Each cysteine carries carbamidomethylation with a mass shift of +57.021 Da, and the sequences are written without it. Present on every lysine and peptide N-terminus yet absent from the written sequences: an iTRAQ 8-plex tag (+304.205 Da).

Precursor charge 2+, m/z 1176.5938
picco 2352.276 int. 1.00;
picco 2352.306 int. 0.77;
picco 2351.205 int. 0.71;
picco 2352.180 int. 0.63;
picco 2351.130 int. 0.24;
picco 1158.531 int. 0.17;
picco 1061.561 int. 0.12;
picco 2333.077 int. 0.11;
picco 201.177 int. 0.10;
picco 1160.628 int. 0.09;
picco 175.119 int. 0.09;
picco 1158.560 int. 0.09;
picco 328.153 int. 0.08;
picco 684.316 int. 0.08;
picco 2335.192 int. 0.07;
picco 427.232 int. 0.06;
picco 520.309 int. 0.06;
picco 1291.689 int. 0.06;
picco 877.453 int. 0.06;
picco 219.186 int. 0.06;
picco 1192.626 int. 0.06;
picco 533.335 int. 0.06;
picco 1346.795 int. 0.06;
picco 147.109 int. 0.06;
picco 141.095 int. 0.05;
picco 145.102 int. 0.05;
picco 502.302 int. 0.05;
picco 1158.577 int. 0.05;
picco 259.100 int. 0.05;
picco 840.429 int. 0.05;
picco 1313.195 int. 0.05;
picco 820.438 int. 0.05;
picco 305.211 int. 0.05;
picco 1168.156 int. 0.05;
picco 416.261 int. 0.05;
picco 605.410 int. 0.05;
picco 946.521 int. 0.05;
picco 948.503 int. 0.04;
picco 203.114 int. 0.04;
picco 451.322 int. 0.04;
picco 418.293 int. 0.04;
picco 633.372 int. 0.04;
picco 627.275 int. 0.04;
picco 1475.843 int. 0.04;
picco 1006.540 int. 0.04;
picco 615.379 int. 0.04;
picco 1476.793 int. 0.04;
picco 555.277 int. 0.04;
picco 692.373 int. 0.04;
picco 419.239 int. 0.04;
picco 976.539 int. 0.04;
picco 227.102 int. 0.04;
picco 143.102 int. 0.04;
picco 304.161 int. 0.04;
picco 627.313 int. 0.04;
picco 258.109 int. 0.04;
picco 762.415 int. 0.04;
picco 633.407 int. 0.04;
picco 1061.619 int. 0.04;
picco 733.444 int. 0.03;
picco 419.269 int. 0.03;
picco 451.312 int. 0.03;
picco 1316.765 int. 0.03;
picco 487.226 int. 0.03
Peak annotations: 175.12 y1 +R; 416.26 y4 +VAA; 692.37 y6 +FE; 820.44 y8 +GA; 948.50 y10 +GA; 1061.56 y11 +L; 1160.63 y12 +V; 520.31 b2 +NT; 762.42 b4 +IE; 877.45 b5 +D; 1291.69 b9; 502.30 b2-H2O; 615.38 b3-H2O; 305.21 cleaved tag
Candidate: NTIEDESVVLGAGAFEVAAR
How sure: 90%
Precursor mass error: -23.2 ppm; Intensity explained: 13%; Cleavages seen: 10 of 19; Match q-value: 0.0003; From protein: T-complex protein 1 subunit zeta (Ahy_A04g017088, A0A445D9Y2); Order not fixed by the main ion series: N1-T2, I3-E4, E6-V8, G11-A12, G13-A14, F15-E16, V17-A19

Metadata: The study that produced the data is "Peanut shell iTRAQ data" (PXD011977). Organism of origin: Arachis hypogaea. Protease: trypsin. Which instrument? TripleTOF 5600.